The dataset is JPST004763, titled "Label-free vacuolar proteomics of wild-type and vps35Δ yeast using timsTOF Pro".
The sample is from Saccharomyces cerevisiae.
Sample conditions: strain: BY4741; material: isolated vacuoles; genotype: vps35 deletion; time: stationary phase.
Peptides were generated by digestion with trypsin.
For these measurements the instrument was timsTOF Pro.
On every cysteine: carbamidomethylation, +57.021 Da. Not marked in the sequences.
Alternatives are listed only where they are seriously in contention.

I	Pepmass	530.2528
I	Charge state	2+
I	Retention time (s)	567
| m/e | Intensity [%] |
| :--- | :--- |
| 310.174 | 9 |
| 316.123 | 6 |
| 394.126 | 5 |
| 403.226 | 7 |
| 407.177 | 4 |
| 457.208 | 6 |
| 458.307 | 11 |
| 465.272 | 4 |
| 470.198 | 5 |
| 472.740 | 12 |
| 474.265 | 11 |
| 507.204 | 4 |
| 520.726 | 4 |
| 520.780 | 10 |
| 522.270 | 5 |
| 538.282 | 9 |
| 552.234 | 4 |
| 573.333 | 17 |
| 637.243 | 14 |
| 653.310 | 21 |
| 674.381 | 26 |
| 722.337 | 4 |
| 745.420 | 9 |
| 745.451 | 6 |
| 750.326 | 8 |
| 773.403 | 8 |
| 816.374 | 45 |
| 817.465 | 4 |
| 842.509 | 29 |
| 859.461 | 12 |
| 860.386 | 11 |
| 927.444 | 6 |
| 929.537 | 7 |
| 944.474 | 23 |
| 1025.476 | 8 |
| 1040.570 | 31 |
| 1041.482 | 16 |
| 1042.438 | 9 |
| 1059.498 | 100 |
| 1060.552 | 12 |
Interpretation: DKYDDIYK (99%)
Modified residues: none
Theoretical neutral mass: 1058.4920 Da
Cleavages seen: 6 of 7
Residues whose order the peaks leave open: Y7-K8
Peak assignments: {"1059.50": "p", "816.37": "y6", "944.47": "y7", "653.31": "y5", "637.24": "b5", "472.74": "y7^2+", "538.28": "y4", "310.17": "y2", "750.33": "b6", "927.44": "y7-NH3", "722.34": "a6", "507.20": "YDDI internal"}